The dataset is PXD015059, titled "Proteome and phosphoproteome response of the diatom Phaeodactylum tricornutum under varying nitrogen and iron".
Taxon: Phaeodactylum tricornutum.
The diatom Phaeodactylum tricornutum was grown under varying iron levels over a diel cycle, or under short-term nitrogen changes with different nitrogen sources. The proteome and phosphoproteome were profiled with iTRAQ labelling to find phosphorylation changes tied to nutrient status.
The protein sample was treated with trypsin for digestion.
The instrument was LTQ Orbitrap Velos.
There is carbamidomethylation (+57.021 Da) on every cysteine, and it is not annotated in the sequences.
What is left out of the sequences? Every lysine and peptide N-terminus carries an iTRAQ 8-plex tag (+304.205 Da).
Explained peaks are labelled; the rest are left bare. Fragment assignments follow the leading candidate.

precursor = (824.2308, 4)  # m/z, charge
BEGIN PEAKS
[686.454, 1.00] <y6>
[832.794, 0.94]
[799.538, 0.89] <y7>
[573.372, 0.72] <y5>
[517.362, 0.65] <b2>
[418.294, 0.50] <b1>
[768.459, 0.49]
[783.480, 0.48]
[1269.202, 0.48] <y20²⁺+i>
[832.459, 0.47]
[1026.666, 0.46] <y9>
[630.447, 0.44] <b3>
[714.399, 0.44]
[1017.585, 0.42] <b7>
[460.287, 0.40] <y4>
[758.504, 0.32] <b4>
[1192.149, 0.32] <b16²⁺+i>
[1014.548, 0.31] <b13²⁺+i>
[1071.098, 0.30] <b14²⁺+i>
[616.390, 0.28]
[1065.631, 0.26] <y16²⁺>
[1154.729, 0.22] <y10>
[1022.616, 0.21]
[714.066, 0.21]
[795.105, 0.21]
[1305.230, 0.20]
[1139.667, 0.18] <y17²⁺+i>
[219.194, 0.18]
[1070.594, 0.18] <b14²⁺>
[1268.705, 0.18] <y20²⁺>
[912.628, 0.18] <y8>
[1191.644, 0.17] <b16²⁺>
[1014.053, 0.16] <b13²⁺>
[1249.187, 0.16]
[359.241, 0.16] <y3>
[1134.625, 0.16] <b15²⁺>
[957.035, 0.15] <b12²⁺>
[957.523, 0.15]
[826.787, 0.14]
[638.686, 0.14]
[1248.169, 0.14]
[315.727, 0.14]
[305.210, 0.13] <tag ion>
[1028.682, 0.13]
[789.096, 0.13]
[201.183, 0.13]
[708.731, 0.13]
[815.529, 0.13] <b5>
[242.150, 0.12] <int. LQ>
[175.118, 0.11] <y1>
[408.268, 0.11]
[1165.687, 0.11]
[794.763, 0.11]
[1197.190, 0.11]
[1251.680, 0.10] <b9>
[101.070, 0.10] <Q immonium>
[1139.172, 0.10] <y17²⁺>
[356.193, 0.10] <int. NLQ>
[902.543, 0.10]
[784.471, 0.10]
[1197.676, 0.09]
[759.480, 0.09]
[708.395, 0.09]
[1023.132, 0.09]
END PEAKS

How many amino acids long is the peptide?
24 residues long.

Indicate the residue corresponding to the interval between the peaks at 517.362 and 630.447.
The distance between the peaks is 113.085, which fits the residue mass of leucine or isoleucine (L/I), 113.084.

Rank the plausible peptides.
{"IVLQGSDFSDNKNLQNLLILTAIR": "99%"}

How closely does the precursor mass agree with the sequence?
The error is -0.8 ppm, given a calculated m/z of 824.2315.

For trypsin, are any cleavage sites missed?
1, namely after K12.